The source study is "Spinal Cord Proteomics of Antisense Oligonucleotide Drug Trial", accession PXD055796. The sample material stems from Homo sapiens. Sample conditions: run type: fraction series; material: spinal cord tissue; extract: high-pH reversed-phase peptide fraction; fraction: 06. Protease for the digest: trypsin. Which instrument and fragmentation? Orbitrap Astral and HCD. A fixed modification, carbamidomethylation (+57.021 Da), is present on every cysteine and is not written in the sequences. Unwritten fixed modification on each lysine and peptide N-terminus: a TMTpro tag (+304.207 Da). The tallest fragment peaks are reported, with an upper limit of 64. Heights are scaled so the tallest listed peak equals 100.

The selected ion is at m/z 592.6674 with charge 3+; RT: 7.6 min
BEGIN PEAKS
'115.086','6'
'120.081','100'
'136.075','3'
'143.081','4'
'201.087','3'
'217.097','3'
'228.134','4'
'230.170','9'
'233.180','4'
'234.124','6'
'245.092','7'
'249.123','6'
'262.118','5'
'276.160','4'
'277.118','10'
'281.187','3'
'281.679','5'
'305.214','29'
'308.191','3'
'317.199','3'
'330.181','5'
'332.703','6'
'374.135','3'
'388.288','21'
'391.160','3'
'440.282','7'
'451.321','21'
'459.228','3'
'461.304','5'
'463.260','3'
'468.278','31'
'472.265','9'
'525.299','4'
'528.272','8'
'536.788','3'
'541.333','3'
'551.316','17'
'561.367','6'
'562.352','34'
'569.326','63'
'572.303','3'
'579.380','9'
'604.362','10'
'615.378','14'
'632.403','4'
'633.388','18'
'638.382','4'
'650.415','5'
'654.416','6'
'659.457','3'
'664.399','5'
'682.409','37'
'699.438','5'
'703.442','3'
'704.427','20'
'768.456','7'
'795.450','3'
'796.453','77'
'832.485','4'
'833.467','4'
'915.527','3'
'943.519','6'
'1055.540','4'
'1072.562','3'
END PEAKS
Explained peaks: none made
Best match: no confident match